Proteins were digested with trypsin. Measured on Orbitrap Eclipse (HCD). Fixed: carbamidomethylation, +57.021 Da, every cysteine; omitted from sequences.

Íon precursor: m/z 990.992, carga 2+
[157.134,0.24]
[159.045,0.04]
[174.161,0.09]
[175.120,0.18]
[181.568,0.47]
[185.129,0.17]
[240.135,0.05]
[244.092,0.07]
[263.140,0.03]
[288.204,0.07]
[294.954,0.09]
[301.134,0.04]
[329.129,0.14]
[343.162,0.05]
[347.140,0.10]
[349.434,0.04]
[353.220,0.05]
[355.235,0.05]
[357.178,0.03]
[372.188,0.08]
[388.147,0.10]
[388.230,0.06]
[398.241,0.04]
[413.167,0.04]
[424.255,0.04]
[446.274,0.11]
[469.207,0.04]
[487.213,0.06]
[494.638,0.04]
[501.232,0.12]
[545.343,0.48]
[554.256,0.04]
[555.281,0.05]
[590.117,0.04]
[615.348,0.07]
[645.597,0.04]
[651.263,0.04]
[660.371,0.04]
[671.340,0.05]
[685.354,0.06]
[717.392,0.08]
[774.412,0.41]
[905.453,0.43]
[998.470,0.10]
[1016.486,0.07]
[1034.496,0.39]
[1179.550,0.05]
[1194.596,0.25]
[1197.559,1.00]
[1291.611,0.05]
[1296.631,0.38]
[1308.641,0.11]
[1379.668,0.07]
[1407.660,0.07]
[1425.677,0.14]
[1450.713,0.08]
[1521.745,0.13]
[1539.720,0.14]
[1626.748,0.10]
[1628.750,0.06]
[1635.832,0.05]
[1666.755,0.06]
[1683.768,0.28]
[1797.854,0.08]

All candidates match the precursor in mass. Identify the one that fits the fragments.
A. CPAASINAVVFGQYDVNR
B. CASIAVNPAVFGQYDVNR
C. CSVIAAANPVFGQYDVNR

The peptide is CSVIAAANPVFGQYDVNR (C). Looking at matched b and y ions, we get 4 for A, 4 for B and 9 for C.

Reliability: 99%
Matched peaks: y1 at 175.120; b3-H2O at 329.129; b3 at 347.140; y3 at 388.230; y8 at 998.470; y10 at 1194.596; y11-NH3 at 1291.611; y11 at 1308.641; y12 at 1379.668; y13 at 1450.713; y14 at 1521.745